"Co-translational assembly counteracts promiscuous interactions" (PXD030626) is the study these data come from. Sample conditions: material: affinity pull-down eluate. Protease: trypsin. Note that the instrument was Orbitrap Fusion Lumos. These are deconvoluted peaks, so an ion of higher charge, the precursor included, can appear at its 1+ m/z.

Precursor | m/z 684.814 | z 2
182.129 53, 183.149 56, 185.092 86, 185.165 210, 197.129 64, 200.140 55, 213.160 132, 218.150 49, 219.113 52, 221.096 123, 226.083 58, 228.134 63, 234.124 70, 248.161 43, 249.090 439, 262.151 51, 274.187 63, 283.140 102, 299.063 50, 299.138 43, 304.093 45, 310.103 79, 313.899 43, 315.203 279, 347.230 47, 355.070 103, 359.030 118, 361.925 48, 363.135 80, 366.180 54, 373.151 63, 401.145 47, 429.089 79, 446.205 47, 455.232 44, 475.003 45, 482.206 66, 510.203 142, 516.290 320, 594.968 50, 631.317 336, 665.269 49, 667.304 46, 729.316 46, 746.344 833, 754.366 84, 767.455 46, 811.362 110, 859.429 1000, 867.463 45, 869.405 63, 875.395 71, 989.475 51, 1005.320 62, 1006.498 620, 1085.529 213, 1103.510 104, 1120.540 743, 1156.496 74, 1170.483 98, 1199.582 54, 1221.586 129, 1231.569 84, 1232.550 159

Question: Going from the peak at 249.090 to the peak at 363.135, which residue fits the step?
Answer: The gap amounts to 114.045; the matching residue is asparagine (N) at residue mass 114.043.

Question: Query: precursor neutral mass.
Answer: With 1.00728 as the proton mass, (m/z − 1.00728) × 2 = 1367.613 Da.

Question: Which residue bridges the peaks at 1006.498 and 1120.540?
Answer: The peaks are 114.042 apart, matching asparagine (N) with residue mass 114.043.

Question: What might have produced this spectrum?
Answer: M[Oxidation]TNFLDDNQVR, probability 0.99

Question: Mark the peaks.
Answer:
185.09 → b2-CH4SO
200.14 → int(QV-CO)
221.10 → a2
228.13 → int(QV)
249.09 → b2
274.19 → y2
299.14 → b3-CH4SO
363.14 → b3
446.21 → b4-CH4SO
482.21 → a4
510.20 → b4
516.29 → y4
631.32 → y5
729.32 → y6-NH3
746.34 → y6
859.43 → y7
989.48 → y8-NH3
1006.50 → y8
1103.51 → y9-NH3
1120.54 → y9
1221.59 → y10

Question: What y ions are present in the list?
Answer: y2, y4, y5, y6, y7, y8, y9 and y10.

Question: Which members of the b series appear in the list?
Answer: b2, b3 and b4.